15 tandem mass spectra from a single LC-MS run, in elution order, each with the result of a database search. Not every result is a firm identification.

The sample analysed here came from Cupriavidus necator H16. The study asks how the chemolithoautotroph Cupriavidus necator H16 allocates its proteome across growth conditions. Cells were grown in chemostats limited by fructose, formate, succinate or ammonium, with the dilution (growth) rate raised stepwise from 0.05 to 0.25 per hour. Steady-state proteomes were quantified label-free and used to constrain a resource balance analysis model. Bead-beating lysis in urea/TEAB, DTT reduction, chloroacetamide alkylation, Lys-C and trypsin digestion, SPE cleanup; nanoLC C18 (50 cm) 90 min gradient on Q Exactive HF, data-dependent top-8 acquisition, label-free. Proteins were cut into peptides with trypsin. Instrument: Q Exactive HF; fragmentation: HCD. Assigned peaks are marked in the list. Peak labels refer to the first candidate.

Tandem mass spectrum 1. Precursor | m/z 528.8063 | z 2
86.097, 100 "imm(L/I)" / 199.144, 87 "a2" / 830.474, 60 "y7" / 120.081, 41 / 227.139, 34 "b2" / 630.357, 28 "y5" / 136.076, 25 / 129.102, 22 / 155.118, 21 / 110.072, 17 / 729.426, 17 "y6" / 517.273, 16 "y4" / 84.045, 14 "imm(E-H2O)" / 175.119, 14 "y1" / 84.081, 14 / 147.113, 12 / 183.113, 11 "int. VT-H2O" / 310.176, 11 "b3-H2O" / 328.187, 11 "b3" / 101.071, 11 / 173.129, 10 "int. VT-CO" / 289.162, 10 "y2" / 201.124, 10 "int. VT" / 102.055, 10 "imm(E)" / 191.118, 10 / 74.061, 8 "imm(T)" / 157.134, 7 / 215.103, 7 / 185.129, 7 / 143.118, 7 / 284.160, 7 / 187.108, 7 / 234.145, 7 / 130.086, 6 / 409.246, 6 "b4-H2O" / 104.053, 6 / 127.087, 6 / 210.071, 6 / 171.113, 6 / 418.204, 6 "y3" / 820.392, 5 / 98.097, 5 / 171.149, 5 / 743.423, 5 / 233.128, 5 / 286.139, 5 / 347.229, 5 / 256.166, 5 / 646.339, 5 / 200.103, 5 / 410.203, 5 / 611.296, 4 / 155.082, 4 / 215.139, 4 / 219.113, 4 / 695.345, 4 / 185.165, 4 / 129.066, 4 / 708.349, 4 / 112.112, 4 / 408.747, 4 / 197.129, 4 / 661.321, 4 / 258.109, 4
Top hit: (+26)-TVTVLVENR
Match probability: 65%
Also possible: none close

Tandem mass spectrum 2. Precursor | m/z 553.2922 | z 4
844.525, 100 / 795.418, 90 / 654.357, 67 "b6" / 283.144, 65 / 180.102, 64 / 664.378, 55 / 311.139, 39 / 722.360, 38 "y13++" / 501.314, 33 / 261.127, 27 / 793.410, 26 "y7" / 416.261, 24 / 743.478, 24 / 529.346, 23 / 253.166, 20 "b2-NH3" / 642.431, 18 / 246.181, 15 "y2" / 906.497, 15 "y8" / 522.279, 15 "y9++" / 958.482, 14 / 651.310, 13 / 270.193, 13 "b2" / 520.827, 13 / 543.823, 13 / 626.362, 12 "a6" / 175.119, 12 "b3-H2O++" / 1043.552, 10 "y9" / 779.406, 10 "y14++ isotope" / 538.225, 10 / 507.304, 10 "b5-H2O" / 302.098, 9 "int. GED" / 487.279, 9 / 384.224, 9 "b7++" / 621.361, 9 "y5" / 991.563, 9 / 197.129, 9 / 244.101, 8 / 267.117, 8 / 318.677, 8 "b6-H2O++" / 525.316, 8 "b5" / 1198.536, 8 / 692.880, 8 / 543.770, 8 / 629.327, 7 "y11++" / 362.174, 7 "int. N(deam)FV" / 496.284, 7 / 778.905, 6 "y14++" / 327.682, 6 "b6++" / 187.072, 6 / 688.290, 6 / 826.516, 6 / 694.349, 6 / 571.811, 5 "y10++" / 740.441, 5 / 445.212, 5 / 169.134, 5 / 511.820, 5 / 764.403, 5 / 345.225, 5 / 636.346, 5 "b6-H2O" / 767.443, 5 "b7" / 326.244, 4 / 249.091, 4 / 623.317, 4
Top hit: LRPGTELGEDVHIGN(deam)FVEVK
Match probability: 95%
Also possible: none close
Modifications: deamidation on N15; Error: +0.8 ppm; Cleavages seen: 11 of 19

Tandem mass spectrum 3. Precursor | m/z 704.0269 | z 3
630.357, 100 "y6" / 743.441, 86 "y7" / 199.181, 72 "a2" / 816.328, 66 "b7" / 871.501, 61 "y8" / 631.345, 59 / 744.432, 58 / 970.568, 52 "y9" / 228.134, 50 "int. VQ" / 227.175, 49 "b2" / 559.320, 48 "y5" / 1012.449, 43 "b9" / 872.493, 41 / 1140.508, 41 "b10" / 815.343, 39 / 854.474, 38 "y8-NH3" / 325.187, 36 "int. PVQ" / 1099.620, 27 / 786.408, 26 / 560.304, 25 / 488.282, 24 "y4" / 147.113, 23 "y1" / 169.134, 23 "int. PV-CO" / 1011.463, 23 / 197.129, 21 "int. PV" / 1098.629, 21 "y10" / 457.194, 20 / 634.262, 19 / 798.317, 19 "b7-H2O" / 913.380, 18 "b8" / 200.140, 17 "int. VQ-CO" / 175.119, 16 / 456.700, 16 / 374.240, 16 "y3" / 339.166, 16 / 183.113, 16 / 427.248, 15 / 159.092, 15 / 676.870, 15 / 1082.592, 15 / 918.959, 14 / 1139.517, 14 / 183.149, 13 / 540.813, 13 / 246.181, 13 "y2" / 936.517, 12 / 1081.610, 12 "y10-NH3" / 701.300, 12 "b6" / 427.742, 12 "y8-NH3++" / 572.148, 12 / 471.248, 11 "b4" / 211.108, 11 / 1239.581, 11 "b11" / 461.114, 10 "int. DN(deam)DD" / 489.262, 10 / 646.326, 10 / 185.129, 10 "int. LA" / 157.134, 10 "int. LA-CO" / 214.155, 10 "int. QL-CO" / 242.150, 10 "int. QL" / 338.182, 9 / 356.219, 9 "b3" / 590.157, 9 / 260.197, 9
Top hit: LLEDN(deam)DDPVQVQLAANQVK
Match probability: 95%
Also possible: none close
Modifications: deamidation on N5; Error: -0.1 ppm; Cleavages seen: 16 of 18

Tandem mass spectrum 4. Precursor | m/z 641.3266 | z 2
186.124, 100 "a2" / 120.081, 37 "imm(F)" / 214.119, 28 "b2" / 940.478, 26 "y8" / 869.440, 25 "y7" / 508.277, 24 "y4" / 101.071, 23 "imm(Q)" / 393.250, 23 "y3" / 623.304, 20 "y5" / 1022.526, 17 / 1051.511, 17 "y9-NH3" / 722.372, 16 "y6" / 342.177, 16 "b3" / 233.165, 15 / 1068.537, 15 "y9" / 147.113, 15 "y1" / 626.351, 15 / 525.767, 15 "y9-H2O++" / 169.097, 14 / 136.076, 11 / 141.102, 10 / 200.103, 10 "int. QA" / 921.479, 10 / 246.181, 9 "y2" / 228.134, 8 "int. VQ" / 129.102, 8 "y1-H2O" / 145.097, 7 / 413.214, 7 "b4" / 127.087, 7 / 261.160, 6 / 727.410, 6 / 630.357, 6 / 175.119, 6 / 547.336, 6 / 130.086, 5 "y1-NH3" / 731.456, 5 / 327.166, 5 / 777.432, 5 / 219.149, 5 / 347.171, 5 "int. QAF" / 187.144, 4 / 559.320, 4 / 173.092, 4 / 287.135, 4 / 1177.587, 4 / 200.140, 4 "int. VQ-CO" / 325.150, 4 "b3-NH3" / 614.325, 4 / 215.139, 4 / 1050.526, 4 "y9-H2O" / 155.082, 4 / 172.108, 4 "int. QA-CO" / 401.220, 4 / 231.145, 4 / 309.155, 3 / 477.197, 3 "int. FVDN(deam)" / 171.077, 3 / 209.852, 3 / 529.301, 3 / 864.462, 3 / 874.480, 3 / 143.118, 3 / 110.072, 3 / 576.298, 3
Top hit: NVQAFVDN(deam)FVK
Match probability: 99%
Also possible: none close
Modifications: deamidation on N8; Error: -1.1 ppm; Cleavages seen: 9 of 10

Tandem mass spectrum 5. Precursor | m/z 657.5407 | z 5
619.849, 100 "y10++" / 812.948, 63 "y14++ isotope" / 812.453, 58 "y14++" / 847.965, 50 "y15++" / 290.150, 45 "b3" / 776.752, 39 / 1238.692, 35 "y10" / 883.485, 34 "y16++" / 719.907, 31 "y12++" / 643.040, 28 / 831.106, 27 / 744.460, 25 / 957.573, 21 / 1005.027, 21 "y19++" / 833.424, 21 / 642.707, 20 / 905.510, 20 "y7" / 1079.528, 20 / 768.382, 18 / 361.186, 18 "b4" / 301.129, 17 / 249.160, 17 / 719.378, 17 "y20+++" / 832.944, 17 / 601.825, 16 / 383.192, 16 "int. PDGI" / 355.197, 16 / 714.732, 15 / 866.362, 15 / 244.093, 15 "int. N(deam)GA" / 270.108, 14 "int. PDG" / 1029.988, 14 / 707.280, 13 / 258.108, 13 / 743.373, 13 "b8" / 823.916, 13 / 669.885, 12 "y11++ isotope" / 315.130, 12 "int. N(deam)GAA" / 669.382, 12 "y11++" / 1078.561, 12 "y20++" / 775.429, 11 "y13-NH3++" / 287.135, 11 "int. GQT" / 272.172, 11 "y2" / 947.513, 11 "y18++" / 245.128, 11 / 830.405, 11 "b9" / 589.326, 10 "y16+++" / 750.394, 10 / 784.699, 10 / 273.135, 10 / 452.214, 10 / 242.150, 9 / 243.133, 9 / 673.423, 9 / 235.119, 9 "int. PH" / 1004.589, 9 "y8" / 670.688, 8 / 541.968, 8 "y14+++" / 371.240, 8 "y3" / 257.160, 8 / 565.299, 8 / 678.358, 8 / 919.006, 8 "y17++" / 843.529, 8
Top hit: AAFAPDGISIGQFN(deam)GAAAGQTVPHVHFHIVPR
Match probability: 90%
Also possible: none close
Modifications: deamidation on N14; Error: -0.5 ppm; Cleavages seen: 18 of 31

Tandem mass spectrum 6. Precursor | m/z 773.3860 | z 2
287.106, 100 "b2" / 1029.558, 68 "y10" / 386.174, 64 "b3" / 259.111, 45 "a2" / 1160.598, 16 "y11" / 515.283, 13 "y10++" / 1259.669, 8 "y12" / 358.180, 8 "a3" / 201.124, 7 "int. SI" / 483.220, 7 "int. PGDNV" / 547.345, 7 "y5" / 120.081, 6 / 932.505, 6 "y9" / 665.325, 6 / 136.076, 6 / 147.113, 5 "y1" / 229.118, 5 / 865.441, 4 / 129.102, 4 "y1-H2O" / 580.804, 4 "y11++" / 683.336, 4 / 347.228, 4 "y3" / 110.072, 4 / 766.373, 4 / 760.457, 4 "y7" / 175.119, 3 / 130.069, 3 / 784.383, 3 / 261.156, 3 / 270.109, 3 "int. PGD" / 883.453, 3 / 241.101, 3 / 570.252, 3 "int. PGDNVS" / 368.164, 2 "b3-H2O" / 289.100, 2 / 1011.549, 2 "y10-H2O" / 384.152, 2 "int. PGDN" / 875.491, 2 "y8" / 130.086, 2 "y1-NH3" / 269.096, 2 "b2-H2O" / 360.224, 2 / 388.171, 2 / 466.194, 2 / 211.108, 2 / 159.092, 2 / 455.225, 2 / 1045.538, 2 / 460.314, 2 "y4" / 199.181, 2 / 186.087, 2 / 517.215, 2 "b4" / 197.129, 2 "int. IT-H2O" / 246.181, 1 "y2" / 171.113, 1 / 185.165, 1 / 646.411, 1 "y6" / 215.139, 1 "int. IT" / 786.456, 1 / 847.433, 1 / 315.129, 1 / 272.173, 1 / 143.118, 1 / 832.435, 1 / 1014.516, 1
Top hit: (+26)-EMVMPGDNVSITVK
Match probability: 85%
Also possible: none close
Modifications: an acetaldehyde adduct on the N-terminus; Error: -0.3 ppm; Cleavages seen: 12 of 13

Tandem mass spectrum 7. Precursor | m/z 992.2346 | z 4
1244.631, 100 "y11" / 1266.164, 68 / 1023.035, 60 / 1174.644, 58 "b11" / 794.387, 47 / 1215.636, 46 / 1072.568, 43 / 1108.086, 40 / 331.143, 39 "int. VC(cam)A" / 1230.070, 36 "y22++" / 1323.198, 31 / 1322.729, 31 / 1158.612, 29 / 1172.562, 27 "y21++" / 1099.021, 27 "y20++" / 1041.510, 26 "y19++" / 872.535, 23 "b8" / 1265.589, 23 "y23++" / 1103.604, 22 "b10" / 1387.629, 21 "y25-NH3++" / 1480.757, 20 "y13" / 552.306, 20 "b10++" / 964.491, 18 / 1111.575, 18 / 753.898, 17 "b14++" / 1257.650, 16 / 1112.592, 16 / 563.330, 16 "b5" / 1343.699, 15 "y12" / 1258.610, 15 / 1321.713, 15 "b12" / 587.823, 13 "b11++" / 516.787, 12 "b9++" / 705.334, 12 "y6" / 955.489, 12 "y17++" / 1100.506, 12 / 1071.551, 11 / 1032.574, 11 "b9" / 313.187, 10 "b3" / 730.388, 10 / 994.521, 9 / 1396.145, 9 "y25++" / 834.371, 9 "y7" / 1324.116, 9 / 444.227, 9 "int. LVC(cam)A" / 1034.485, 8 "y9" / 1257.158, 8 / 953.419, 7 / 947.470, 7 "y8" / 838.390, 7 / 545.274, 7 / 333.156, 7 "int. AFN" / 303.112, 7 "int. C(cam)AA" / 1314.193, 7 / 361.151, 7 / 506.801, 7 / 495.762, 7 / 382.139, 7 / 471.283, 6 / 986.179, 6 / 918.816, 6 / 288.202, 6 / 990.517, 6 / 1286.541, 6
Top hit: AIQLHPLVC(cam)AAFNADFDGDQMAVHVPLSLEAQMEAR selected as M+1
Match probability: 99%
Also possible: none close
Modifications: carbamidomethylation on C9; Cleavages seen: 20 of 35

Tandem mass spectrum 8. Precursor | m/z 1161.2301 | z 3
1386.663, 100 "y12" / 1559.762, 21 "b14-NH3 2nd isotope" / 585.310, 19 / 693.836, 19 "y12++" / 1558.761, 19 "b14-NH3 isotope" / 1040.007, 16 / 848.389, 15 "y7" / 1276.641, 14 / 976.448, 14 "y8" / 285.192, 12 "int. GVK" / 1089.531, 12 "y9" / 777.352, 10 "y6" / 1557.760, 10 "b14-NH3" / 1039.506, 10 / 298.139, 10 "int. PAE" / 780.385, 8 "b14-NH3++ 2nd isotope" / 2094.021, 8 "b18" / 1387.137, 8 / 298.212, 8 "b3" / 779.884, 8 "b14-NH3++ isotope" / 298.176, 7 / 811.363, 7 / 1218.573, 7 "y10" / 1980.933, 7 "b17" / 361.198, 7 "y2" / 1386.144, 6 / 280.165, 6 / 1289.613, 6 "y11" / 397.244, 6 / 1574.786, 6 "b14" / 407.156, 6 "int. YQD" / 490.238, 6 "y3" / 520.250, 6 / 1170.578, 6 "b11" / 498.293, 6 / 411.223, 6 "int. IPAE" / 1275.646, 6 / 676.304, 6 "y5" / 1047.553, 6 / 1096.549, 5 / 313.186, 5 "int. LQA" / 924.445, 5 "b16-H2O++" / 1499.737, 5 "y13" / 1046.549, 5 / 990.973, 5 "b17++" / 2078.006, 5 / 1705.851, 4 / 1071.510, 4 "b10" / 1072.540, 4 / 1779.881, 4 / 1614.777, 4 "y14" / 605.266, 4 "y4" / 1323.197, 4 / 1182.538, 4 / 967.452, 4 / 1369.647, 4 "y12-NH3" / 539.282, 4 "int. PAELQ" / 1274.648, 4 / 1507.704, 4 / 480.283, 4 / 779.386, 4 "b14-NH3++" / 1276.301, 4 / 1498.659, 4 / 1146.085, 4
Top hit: AIIWDEASQGVKFEYQDIPAELQATADEWR selected as M+2
Match probability: 99%
Also possible: none close
Modifications: none; Cleavages seen: 17 of 29

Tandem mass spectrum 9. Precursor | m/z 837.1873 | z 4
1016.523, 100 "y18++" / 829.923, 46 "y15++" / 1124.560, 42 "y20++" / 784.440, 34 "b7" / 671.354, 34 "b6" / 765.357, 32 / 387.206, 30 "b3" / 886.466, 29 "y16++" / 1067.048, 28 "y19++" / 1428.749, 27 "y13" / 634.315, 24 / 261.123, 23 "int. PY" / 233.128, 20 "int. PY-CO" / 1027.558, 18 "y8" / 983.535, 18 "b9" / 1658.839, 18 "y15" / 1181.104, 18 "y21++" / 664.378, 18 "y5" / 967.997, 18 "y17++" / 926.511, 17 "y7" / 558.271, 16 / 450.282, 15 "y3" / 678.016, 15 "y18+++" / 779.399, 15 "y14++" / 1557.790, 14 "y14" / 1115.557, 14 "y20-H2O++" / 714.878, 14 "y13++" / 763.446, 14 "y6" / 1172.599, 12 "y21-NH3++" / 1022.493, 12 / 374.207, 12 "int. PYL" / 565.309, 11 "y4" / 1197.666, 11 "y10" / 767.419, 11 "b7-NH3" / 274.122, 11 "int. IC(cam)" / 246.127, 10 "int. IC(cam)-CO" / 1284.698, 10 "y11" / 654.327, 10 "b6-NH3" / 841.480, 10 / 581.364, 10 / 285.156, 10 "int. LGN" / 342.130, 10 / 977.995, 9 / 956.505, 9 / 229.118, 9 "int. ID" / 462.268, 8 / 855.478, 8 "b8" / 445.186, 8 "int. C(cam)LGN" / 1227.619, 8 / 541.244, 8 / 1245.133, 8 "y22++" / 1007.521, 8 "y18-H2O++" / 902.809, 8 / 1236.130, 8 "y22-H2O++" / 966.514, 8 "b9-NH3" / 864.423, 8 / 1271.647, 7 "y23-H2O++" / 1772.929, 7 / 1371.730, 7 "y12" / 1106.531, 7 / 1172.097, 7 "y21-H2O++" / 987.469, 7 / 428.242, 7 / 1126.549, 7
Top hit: IIC(cam)LGNIAQIDTPYLTEGSSGLTYVVDRFK selected as M+2
Match probability: 99%
Also possible: none close
Modifications: carbamidomethylation on C3; Cleavages seen: 22 of 29

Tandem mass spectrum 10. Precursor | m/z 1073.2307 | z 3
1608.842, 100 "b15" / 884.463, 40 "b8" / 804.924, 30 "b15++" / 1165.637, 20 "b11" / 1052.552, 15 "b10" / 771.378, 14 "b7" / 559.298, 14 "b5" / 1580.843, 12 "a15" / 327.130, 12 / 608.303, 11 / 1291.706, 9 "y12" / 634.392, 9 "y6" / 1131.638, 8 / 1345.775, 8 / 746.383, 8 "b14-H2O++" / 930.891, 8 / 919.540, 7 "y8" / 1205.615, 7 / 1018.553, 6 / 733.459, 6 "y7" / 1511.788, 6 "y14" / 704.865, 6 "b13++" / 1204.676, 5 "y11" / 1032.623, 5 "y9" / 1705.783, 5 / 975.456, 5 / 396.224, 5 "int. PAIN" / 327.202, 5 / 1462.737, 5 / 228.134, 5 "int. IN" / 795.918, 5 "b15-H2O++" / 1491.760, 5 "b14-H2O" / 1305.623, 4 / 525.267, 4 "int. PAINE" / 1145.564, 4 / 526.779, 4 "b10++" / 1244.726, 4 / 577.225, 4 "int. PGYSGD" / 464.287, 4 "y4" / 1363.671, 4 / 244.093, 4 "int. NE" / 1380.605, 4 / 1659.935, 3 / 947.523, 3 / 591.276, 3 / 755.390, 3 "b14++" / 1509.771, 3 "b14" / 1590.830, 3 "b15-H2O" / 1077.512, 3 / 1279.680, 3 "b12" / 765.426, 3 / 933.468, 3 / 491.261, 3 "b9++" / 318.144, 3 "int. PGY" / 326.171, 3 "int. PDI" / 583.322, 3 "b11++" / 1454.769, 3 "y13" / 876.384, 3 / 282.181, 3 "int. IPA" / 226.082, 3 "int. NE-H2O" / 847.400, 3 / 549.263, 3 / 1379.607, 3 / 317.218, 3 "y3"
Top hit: RSPFAPDIPAINETVPGYSGDLWVGLFAVK selected as M+1
Match probability: 99%
Also possible: none close
Modifications: none; Cleavages seen: 20 of 29

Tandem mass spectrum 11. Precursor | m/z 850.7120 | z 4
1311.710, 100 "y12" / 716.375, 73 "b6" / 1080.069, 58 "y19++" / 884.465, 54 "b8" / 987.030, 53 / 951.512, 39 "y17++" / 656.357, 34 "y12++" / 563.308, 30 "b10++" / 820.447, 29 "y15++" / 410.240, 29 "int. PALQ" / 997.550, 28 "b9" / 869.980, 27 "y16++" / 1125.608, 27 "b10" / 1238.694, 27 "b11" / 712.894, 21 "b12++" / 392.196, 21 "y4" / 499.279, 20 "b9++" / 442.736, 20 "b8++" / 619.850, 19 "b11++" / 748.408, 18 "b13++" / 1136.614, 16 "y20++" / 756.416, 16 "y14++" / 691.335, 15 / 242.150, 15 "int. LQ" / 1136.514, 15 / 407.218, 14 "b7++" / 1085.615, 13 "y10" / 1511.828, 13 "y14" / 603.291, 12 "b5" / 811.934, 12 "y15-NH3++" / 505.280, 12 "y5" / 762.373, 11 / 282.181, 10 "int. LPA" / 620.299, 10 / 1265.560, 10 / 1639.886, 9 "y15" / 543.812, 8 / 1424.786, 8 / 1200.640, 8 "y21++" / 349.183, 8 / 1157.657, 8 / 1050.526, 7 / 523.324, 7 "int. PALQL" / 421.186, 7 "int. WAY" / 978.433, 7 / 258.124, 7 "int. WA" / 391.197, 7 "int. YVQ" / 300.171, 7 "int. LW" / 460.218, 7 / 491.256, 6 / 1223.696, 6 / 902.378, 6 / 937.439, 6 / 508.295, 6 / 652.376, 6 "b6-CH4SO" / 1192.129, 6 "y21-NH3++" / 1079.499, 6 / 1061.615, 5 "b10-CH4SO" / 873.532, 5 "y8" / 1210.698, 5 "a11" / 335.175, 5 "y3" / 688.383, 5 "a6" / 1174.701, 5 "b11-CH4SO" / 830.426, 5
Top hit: M(ox)REGLLPALQLWAYVQSIPEPDRVIIGMGK selected as M+3
Match probability: 99%
Also possible: none close
Modifications: oxidation on M1; Cleavages seen: 18 of 29

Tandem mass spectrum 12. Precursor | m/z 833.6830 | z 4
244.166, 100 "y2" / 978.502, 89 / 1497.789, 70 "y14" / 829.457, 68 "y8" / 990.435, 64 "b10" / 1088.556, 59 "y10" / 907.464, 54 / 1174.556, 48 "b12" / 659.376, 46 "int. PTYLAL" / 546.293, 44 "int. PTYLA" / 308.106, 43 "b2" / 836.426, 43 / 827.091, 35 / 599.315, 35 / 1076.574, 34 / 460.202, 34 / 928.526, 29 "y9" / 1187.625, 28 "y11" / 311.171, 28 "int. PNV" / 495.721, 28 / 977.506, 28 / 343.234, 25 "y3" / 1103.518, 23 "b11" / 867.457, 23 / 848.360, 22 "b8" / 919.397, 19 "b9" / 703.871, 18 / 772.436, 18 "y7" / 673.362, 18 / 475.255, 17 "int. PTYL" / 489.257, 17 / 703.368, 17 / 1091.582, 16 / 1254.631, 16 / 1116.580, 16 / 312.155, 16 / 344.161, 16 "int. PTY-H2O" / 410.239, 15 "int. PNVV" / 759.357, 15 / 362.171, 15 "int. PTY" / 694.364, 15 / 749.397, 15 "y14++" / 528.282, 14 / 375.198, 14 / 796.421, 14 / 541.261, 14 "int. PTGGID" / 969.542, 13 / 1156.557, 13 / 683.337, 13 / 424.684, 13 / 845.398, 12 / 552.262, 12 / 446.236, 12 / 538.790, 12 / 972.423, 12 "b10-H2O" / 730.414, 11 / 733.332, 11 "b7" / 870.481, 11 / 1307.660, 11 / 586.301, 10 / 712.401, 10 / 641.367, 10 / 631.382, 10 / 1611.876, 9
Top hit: FC(cam)PTGGIDAALAPTYLALPNVVC(cam)VGGSWVVPK selected as M+2
Match probability: 90%
Also possible: none close
Modifications: carbamidomethylation on C2 and carbamidomethylation on C23; Cleavages seen: 15 of 31

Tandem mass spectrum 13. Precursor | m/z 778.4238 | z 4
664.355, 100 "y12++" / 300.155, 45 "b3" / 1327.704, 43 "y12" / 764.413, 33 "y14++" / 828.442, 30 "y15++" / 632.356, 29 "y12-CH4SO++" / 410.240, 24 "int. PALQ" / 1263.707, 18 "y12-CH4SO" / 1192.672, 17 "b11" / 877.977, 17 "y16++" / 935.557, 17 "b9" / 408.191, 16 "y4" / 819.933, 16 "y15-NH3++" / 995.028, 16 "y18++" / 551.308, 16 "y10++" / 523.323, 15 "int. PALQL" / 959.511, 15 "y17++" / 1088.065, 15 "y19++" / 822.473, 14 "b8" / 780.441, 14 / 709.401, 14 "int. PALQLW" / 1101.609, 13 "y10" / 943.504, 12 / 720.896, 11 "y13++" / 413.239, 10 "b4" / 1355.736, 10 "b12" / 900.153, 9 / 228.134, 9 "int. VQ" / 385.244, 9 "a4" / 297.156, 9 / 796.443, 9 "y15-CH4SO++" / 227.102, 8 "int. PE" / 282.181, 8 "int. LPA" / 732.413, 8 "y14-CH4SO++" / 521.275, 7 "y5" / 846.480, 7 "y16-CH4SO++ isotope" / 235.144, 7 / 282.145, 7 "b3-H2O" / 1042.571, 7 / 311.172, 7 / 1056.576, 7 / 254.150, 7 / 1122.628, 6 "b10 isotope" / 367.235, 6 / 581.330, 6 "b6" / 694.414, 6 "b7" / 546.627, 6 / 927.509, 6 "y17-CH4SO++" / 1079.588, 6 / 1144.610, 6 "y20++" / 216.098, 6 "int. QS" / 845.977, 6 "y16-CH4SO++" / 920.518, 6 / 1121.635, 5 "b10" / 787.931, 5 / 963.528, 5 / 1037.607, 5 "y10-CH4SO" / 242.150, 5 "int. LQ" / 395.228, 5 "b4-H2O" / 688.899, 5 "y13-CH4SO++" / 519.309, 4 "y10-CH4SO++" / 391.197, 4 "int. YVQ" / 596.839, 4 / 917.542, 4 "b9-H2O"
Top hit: EGLLPALQLWAYVQSIPEPDRVIIGM(ox)GK selected as M+1
Match probability: 99%
Also possible: none close
Modifications: oxidation on M26; Cleavages seen: 16 of 27

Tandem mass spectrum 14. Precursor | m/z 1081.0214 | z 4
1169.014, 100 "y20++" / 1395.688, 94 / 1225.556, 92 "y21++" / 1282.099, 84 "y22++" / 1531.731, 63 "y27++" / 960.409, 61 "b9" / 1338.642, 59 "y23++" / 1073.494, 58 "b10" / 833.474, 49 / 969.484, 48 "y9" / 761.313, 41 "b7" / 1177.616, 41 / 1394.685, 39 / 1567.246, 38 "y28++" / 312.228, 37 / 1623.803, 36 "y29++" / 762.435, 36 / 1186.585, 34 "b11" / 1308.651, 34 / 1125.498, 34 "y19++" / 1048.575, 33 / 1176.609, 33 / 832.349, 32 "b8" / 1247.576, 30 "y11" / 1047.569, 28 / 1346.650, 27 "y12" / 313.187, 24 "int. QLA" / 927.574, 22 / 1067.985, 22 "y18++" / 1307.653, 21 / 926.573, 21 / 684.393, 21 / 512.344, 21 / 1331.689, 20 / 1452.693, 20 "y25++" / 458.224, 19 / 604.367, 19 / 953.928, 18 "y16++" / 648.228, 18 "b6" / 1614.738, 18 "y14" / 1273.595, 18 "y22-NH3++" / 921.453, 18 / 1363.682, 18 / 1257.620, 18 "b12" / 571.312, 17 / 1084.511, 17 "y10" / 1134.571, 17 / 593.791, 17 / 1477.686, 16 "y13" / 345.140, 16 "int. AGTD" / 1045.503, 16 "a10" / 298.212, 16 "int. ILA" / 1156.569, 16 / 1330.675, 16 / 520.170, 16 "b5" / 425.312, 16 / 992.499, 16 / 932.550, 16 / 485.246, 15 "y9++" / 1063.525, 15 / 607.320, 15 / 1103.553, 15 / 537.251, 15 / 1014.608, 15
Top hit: AADM(ox)DQLAQILAGTDILLLSDEVYEHMVYDGQQHASVSR selected as M+2
Match probability: 99%
Also possible: none close
Modifications: oxidation on M4; Cleavages seen: 22 of 38

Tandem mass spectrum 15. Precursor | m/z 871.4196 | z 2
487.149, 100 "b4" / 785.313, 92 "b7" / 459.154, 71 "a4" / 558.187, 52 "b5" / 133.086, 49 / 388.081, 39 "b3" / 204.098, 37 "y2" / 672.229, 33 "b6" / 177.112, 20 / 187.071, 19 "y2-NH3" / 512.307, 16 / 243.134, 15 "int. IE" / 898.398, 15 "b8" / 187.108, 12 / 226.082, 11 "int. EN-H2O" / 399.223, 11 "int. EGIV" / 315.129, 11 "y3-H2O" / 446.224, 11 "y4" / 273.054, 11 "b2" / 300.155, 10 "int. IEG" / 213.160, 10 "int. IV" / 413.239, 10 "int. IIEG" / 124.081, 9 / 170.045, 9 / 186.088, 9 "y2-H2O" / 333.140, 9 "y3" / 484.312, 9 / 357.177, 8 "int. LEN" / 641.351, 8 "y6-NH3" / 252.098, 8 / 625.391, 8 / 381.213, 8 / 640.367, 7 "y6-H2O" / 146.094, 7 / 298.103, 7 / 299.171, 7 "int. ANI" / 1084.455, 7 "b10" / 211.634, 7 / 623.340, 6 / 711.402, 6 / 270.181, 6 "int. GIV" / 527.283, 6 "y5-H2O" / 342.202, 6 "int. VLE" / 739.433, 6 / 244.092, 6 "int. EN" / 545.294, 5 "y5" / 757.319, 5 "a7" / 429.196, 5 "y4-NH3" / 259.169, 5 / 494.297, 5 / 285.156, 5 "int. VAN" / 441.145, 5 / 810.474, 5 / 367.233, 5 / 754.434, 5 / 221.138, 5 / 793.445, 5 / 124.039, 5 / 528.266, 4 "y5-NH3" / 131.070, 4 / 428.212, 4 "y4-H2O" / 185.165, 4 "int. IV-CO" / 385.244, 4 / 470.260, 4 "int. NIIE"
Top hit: C(pyrocam)EDVANIIEGIVLENA
Match probability: 75%
Also possible: none close